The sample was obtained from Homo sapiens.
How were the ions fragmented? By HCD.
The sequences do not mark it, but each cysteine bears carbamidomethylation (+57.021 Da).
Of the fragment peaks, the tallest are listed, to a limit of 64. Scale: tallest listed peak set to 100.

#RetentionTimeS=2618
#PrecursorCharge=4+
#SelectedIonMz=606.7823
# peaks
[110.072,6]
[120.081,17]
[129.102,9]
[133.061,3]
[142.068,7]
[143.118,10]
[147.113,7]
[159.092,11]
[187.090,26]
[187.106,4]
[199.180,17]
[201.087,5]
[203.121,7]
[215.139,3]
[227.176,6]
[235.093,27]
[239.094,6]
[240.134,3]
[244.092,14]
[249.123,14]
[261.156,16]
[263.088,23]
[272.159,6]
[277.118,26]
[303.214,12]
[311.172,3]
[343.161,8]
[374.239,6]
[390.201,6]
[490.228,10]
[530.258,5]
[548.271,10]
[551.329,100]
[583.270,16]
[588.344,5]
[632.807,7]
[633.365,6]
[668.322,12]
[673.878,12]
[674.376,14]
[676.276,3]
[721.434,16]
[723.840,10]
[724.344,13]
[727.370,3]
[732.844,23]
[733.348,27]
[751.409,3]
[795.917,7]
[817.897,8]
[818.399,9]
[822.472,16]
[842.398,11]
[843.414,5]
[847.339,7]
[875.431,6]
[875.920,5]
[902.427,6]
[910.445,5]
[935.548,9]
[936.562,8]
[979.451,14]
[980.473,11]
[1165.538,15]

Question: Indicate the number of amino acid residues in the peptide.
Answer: Its length is 21 residues.

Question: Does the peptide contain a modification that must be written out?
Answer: No modification to report.

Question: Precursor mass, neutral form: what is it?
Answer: 2423.100 Da, obtained as 4 × (m/z − 1.00728).

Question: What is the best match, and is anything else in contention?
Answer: MMVDQANGIEAVWHDESHLNK, probability 99%

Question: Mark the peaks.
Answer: 147.113 is y1, 261.156 is y2, 374.239 is y3, 727.370 is y6, 842.398 is y7, 979.451 is y8, 490.228 is y8 2+, 1165.538 is y9, 583.270 is y9 2+, 632.807 is y10 2+, 668.322 is y11 2+, 732.844 is y12 2+, 817.897 is y14 2+, 910.445 is y16 2+, 263.088 is b2, 676.276 is b6, 847.339 is b8, 129.102 is y1-H2O, 723.840 is y12-H2O 2+, 235.093 is a2, 343.161 is VDQ internal, 110.072 is imm(H), 159.092 is imm(W), 724.344 is y12-H2O 2+ isotope, 733.348 is y12 2+ isotope, 818.399 is y14 2+ isotope